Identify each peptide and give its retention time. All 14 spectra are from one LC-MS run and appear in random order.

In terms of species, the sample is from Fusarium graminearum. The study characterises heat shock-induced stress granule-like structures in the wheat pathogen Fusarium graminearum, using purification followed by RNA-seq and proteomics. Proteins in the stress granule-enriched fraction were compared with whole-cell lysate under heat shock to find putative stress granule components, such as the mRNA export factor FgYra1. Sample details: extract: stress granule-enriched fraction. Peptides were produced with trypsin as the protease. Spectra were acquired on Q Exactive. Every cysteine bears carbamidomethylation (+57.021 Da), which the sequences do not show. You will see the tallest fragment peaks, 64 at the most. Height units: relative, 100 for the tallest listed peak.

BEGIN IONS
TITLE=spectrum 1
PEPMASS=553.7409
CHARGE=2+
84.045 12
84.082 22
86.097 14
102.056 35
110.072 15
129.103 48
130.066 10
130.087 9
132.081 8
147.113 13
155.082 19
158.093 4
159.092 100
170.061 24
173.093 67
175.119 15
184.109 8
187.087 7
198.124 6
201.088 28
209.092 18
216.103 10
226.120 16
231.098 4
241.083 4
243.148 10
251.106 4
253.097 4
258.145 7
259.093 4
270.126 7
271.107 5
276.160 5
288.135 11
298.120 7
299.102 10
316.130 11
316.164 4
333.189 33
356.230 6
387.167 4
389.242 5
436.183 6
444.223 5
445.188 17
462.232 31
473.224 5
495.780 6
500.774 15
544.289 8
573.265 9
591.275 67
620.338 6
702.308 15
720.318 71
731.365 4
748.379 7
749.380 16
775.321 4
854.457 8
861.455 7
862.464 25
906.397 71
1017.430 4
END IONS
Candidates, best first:
  AEWEEEGTR | firm
Fragment matches:
84.045	imm. E-H2O
102.056	imm. E
158.093	y1-NH3
159.092	imm. W
173.093	a2
175.119	y1
201.088	b2
231.098	internal EE-CO
241.083	internal EE-H2O
259.093	internal EE
288.135	internal EW-CO
298.120	internal EW-H2O
316.130	internal EW
316.164	y3-NH3
333.189	y3
387.167	b3
444.223	y4-H2O
445.188	y7-NH3(2+)
462.232	y4
573.265	y5-H2O
591.275	y5
702.308	y6-H2O
720.318	y6
906.397	y7
1017.430	y8-H2O
Probable co-eluting peptide: NKIETELEK (2+), giving y1 147.113, b2 243.148, b3 356.230, y3 389.242, y6 748.379, y7 861.455
Recorded at 20.8 min

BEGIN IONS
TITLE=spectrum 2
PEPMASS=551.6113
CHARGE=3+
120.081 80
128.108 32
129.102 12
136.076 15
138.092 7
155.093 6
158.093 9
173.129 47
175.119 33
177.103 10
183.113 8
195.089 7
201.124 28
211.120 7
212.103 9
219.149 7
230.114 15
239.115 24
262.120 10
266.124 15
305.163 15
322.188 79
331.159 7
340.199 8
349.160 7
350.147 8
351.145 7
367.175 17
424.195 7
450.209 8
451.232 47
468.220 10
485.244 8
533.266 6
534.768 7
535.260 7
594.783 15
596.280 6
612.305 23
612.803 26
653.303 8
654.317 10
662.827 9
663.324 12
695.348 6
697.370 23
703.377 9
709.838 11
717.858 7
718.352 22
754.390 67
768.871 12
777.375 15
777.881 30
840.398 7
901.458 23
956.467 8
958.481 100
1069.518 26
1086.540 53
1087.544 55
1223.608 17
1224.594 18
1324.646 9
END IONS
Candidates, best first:
  VTQTHQGFGFVEFR | firm
Fragment matches:
120.081	imm. F
158.093	y1-NH3
173.129	a2
175.119	y1
183.113	b2-H2O
201.124	b2
211.120	internal TH-CO
212.103	internal TQ-H2O
230.114	internal TQ
239.115	internal TH
262.120	internal GFG
266.124	internal HQ
305.163	y2-NH3
322.188	y2
349.160	internal QTH-H2O
367.175	internal QTH
424.195	internal THQG
451.232	y3
468.220	internal TQTH
534.768	y9-H2O(2+)
535.260	y9-NH3(2+)
612.305	y10(2+)
612.803	y10(2+) isotope
654.317	y11-NH3(2+)
662.827	y11(2+)
663.324	y11(2+) isotope
695.348	b6
697.370	y5
717.858	y12-H2O(2+)
754.390	y6
768.871	y13-NH3(2+)
777.375	y13(2+)
901.458	y7
956.467	b9
958.481	y8
1069.518	y9-NH3
1086.540	y9
1087.544	y9 isotope
1223.608	y10
1324.646	y11
Recorded at 44.4 min

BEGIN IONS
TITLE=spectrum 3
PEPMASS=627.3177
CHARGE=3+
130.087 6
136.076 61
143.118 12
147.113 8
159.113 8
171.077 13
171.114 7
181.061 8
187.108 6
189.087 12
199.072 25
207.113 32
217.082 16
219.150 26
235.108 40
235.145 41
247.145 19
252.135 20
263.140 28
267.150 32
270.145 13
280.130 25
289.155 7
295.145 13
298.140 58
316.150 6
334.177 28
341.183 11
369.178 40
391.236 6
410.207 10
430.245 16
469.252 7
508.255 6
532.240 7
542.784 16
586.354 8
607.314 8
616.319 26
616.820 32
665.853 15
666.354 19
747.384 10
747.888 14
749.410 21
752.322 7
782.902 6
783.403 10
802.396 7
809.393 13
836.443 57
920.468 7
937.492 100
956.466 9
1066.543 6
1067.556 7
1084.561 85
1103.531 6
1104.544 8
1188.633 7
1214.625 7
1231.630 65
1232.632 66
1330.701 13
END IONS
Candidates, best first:
  ESVAYVFFTSYRPWK | firm
Fragment matches:
130.087	y1-NH3
136.076	imm. Y
143.118	internal VA-CO
147.113	y1
159.113	internal SV-CO
171.114	internal VA
187.108	internal SV
189.087	a2
199.072	b2-H2O
207.113	y3-NH3(2+)
217.082	b2
219.150	internal VF-CO
235.108	internal AY
235.145	internal YV-CO
247.145	internal VF
263.140	internal YV
267.150	internal FF-CO
295.145	internal FF
298.140	b3-H2O
316.150	b3
334.177	internal VAY
369.178	b4-H2O
410.207	internal YVF
430.245	y3
469.252	y7(2+)
508.255	internal TSYR
532.240	b5-H2O
542.784	y8(2+)
607.314	y9-H2O(2+)
616.319	y9(2+)
616.820	y9(2+) isotope
665.853	y10(2+)
666.354	y10(2+) isotope
747.384	y11(2+)
747.888	y11(2+) isotope
749.410	y5
782.902	y12(2+)
783.403	y12(2+) isotope
836.443	y6
920.468	y7-NH3
937.492	y7
1066.543	y8-H2O
1084.561	y8
1231.630	y9
1232.632	y9 isotope
1330.701	y10
Recorded at 59.6 min

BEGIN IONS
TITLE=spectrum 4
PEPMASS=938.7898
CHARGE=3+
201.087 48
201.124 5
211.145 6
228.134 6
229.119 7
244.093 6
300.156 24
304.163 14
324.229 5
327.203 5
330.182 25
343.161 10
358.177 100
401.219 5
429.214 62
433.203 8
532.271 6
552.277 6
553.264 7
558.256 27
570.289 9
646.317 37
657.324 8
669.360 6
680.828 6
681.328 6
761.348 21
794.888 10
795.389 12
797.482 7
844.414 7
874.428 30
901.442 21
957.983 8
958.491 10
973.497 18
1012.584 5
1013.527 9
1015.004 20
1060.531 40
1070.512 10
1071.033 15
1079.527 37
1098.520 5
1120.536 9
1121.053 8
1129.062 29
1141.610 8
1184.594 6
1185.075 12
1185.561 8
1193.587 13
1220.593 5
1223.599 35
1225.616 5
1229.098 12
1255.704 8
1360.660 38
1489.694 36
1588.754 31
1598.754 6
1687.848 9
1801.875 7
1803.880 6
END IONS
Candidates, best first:
  [-17.0265]-QFVAEVENLNVVEHYSVLDNVEER | firm
Fragment matches:
201.087	internal AE
201.124	internal EV-CO
228.134	internal NL
229.119	internal EV
244.093	internal EN
300.156	internal VAE
304.163	y2
327.203	internal LNV
330.182	a3
343.161	internal VEN
358.177	b3
401.219	a4
429.214	b4
433.203	y3
532.271	y4
558.256	b5
646.317	y5
657.324	b6
680.828	y11(2+)
681.328	y11(2+) isotope
761.348	y6
794.888	y13(2+)
795.389	y13(2+) isotope
844.414	y14(2+)
874.428	y7
901.442	y15(2+)
957.983	y16(2+)
958.491	y16(2+) isotope
973.497	y8
1015.004	y17(2+)
1060.531	y9
1070.512	y18-H2O(2+)
1079.527	y18(2+)
1120.536	y19-NH3(2+)
1129.062	y19(2+)
1185.075	y20-NH3(2+)
1193.587	y20(2+)
1220.593	y21-NH3(2+)
1223.599	y10
1229.098	y21(2+)
1360.660	y11
1489.694	y12
1588.754	y13
1687.848	y14
1801.875	y15
Recorded at 65.8 min

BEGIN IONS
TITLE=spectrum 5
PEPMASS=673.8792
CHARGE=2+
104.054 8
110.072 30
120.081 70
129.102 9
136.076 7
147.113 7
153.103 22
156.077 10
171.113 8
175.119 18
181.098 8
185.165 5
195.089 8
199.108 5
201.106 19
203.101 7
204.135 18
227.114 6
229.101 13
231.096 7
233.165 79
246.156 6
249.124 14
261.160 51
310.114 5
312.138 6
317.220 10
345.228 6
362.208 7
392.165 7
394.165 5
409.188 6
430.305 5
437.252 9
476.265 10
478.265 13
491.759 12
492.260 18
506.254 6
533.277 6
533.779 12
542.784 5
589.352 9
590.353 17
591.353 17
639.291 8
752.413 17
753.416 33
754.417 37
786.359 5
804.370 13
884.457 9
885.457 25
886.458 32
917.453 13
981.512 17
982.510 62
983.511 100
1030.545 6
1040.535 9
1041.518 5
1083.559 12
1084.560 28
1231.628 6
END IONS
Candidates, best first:
  HGDVFTFILLGK | firm
Fragment matches:
110.072	imm. H
120.081	imm. F
129.102	y1-H2O
147.113	y1
195.089	b2
204.135	y2
310.114	b3
317.220	y3
409.188	b4
430.305	y4
639.291	b6-H2O
786.359	b7-H2O
804.370	b7
917.453	b8
1030.545	b9
Recorded at 62.3 min

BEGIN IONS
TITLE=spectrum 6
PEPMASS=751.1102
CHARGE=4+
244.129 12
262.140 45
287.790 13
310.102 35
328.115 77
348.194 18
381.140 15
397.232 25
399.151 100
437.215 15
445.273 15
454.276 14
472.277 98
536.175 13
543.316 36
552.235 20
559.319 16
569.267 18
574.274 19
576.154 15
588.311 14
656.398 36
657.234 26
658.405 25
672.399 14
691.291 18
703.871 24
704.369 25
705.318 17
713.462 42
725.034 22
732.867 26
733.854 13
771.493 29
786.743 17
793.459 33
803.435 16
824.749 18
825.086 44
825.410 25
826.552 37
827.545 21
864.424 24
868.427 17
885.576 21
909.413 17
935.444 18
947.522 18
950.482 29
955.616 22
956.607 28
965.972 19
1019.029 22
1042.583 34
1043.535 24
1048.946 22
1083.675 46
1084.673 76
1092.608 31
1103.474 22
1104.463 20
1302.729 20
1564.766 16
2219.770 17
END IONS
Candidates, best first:
  [-17.0265]-QSEAMDIAHHMFTLAQDGELHLAPLDK | firm
Fragment matches:
244.129	y2-H2O
262.140	y2
310.102	b3-H2O
328.115	b3
381.140	b4-H2O
397.232	y7(2+)
399.151	b4
437.215	internal DIAH
472.277	y4
543.316	y5
552.235	b10(2+)
656.398	y6
691.291	b12(2+)
703.871	y13(2+)
704.369	y13(2+) isotope
725.034	y19(3+)
793.459	y7
824.749	y22(3+)
825.086	y22(3+) isotope
868.427	y23(3+)
1092.608	y10
Recorded at 68.5 min

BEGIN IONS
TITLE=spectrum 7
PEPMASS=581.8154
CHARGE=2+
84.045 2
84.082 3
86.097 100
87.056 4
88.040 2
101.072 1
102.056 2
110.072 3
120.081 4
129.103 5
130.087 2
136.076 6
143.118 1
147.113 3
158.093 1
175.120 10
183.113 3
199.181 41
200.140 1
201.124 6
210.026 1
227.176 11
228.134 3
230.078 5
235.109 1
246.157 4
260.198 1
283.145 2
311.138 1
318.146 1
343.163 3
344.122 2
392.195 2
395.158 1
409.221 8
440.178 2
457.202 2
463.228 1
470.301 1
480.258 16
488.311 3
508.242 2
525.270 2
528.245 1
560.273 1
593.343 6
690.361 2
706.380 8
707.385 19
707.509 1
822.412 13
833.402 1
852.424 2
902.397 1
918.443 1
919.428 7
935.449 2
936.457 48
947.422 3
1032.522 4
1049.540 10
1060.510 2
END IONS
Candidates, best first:
  ILNDNLAYAR | firm
Fragment matches:
86.097	imm. L/I
87.056	imm. N
88.040	imm. D
136.076	imm. Y
158.093	y1-NH3
175.120	y1
199.181	a2
200.140	internal LN-CO
227.176	b2
228.134	internal LN
230.078	internal ND
235.109	internal AY
246.157	y2
343.163	internal LND
344.122	internal NDN
392.195	y3-NH3
409.221	y3
463.228	y4-NH3
480.258	y4
525.270	y9(2+)
593.343	y5
690.361	y6-NH3
707.385	y6
822.412	y7
918.443	y8-H2O
919.428	y8-NH3
936.457	y8
1032.522	y9-NH3
1049.540	y9
Recorded at 33.1 min

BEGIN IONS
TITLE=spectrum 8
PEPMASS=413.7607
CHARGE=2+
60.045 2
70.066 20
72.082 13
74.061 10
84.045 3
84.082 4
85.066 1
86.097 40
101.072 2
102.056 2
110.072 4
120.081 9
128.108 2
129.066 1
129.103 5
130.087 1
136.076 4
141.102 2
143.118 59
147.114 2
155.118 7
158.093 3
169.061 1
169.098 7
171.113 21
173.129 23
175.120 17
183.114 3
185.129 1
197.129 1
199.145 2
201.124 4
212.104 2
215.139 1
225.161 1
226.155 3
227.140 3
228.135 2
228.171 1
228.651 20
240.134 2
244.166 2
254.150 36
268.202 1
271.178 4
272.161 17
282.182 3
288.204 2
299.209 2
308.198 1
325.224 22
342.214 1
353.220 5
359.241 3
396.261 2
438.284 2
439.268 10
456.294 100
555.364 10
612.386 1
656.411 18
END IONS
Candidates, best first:
  GLTVPALR | firm
Fragment matches:
70.066	imm. P
72.082	imm. V
74.061	imm. T
86.097	imm. L/I
141.102	internal PA-CO
143.118	a2
158.093	y1-NH3
169.098	internal PA
171.113	b2
173.129	internal TV-CO
175.120	y1
183.114	internal TV-H2O
185.129	internal AL
197.129	internal VP
201.124	internal TV
215.139	internal LT
228.651	y4(2+)
244.166	a3
254.150	b3-H2O
271.178	y2-NH3
272.161	b3
282.182	internal PAL
288.204	y2
342.214	y3-NH3
353.220	b4-H2O
359.241	y3
438.284	y4-H2O
439.268	y4-NH3
456.294	y4
555.364	y5
656.411	y6
Recorded at 39.3 min

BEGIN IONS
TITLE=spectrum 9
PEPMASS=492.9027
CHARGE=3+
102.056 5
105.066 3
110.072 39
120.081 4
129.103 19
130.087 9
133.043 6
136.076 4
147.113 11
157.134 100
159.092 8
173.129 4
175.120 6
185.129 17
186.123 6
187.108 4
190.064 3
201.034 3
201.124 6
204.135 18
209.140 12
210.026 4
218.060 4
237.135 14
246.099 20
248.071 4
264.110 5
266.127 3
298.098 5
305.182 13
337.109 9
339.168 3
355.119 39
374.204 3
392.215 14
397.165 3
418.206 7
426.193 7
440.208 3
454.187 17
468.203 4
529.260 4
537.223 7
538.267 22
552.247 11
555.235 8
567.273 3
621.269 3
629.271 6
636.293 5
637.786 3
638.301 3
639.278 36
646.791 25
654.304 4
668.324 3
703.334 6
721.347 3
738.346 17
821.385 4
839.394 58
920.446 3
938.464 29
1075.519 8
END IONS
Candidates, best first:
  ALGCHVTVSCSTGK | firm
Fragment matches:
110.072	imm. H
129.103	y1-H2O
130.087	y1-NH3
133.043	imm. C(cam)
147.113	y1
157.134	a2
173.129	internal VT-CO
185.129	b2
186.123	y2-H2O
187.108	y2-NH3
190.064	internal GC-CO
201.124	internal VT
204.135	y2
209.140	internal HV-CO
218.060	internal GC
237.135	internal HV
248.071	internal SC
298.098	internal CH
305.182	y3
355.119	internal GCH
374.204	y4-H2O
392.215	y4
397.165	internal CHV
454.187	internal GCHV
468.203	internal LGCH
529.260	y10-H2O(2+)
538.267	y10(2+)
552.247	y5
621.269	y6-H2O
637.786	y12-H2O(2+)
639.278	y6
646.791	y12(2+)
703.334	y13(2+)
721.347	b7-H2O
738.346	y7
821.385	y8-H2O
839.394	y8
920.446	y9-H2O
938.464	y9
1075.519	y10
Recorded at 20.4 min

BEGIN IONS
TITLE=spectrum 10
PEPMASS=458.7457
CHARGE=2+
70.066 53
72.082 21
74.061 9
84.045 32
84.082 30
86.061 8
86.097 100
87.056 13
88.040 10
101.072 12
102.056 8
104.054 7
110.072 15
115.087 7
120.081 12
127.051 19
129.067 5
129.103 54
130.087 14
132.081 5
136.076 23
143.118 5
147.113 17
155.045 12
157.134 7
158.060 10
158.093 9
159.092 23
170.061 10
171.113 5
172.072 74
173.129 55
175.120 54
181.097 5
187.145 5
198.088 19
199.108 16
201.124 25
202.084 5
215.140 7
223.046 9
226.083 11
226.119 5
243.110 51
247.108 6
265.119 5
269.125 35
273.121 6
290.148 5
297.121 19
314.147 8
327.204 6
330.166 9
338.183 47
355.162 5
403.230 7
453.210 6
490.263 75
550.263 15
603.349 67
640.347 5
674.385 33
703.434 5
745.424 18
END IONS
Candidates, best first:
  GNAAISLDR | firm
Fragment matches:
86.097	imm. L/I
87.056	imm. N
88.040	imm. D
155.045	b2-NH3
158.093	y1-NH3
172.072	b2
173.129	internal IS-CO
175.120	y1
201.124	internal IS
226.083	b3-NH3
243.110	b3
273.121	y2-NH3
290.148	y2
297.121	b4-NH3
314.147	b4
403.230	y3
490.263	y4
603.349	y5
674.385	y6
745.424	y7
Recorded at 25.4 min

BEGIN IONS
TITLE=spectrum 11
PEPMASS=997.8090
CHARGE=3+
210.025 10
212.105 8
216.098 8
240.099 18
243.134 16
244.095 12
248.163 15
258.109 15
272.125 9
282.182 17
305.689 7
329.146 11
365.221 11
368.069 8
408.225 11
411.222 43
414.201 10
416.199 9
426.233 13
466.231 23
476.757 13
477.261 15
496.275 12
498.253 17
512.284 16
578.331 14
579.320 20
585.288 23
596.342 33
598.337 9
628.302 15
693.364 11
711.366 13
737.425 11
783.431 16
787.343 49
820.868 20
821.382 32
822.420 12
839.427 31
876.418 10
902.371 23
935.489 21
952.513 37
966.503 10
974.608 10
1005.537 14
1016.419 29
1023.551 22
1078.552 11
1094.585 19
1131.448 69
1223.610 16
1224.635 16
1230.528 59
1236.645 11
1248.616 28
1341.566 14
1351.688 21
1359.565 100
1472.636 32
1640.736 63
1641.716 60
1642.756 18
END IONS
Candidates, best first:
  QSPIGLDQIAAEQPAIEVDNDSDSSYTK | firm
Fragment matches:
216.098	b2
240.099	internal EQ-H2O
243.134	internal IE
244.095	internal DQ
248.163	y2
258.109	internal EQ
272.125	internal AAE
282.182	internal PAI
329.146	internal AEQ
408.225	b4-H2O
411.222	y3
414.201	internal GLDQ
426.233	b4
466.231	b5-NH3
496.275	internal PIGLD
498.253	y4
578.331	b6-H2O
579.320	b6-NH3
585.288	y5
596.342	b6
693.364	b7-H2O
711.366	b7
787.343	y7
820.868	y15(2+)
839.427	b8
902.371	y8
935.489	b9-NH3
952.513	b9
1005.537	b10-H2O
1016.419	y9
1023.551	b10
1094.585	b11
1131.448	y10
1223.610	b12
1230.528	y11
1341.566	y12-H2O
1351.688	b13
1359.565	y12
1472.636	y13
1640.736	y15
Recorded at 49.5 min

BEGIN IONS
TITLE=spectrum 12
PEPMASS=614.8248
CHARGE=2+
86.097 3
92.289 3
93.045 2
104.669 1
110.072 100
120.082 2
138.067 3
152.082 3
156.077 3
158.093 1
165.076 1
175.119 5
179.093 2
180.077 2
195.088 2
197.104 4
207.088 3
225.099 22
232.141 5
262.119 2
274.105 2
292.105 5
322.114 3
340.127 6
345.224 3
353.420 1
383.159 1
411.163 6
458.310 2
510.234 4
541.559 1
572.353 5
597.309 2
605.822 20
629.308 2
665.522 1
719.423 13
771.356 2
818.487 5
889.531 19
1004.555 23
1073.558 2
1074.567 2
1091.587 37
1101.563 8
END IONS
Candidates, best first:
  HSDAVFNLIGR | firm
Fragment matches:
86.097	imm. L/I
110.072	imm. H
120.082	imm. F
158.093	y1-NH3
175.119	y1
197.104	a2
207.088	b2-H2O
225.099	b2
232.141	y2
262.119	internal FN
274.105	internal SDA
322.114	b3-H2O
340.127	b3
345.224	y3
411.163	b4
458.310	y4
510.234	b5
572.353	y5
605.822	parent-H2O(2+)
719.423	y6
818.487	y7
889.531	y8
1004.555	y9
1074.567	y10-NH3
1091.587	y10
Recorded at 43.1 min

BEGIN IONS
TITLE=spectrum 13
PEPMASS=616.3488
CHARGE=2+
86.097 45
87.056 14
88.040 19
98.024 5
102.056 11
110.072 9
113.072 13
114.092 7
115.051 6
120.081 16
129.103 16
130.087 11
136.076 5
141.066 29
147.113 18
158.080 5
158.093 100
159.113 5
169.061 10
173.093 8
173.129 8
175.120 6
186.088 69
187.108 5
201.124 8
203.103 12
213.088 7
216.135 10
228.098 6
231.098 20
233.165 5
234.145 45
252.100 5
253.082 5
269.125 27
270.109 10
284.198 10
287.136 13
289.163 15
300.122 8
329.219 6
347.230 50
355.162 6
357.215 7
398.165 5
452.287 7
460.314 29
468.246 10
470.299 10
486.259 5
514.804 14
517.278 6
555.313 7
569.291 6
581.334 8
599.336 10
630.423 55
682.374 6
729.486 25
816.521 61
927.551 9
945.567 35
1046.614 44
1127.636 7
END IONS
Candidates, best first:
  NATESVGLILSK | firm
Fragment matches:
86.097	imm. L/I
87.056	a1
102.056	imm. E
129.103	y1-H2O
130.087	y1-NH3
147.113	y1
158.093	a2
159.113	internal SV-CO
169.061	b2-NH3
173.093	internal AT
173.129	internal LS-CO
186.088	b2
187.108	internal SV
201.124	internal LS
203.103	internal TE-CO
213.088	internal TE-H2O
216.135	y2-H2O
231.098	internal TE
234.145	y2
269.125	b3-H2O
270.109	b3-NH3
284.198	internal GLI
287.136	b3
329.219	y3-H2O
347.230	y3
357.215	internal SVGL
398.165	b4-H2O
460.314	y4
514.804	y10-H2O(2+)
630.423	y6
729.486	y7
816.521	y8
927.551	y9-H2O
945.567	y9
1046.614	y10
Recorded at 42.0 min

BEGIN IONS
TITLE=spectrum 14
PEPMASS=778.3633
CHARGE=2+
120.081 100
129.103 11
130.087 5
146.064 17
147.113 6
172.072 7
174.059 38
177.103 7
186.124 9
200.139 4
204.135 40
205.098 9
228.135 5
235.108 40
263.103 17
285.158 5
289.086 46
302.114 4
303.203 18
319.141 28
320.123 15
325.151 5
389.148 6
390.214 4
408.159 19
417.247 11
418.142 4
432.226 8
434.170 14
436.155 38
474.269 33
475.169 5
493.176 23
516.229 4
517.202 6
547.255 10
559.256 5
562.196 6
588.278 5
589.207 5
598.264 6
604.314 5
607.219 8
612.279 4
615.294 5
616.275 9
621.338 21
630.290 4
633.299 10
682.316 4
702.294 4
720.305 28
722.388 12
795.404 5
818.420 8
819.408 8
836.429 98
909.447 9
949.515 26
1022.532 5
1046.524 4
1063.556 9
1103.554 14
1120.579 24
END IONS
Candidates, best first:
  [+42.0106]-MDFGNLGGTFGNVGK | firm
Fragment matches:
120.081	imm. F
129.103	y1-H2O
130.087	y1-NH3
146.064	a1
147.113	y1
172.072	internal GN
174.059	b1
177.103	internal FG-CO
186.124	y2-H2O
200.139	internal NL-CO
204.135	y2
205.098	internal FG
228.135	internal NL
235.108	internal DF-CO
263.103	internal DF
285.158	internal GNL
289.086	b2
303.203	y3
319.141	internal FGN
320.123	internal DFG
408.159	a3
417.247	y4
418.142	b3-H2O
432.226	internal FGNL
434.170	internal DFGN
436.155	b3
474.269	y5
475.169	b4-H2O
493.176	b4
589.207	b5-H2O
604.314	y6-NH3
607.219	b5
621.338	y6
702.294	b6-H2O
720.305	b6
722.388	y7
818.420	y9-H2O
819.408	y9-NH3
836.429	y9
949.515	y10
1046.524	y11-NH3
1063.556	y11
1103.554	y12-NH3
1120.579	y12
Recorded at 60.8 min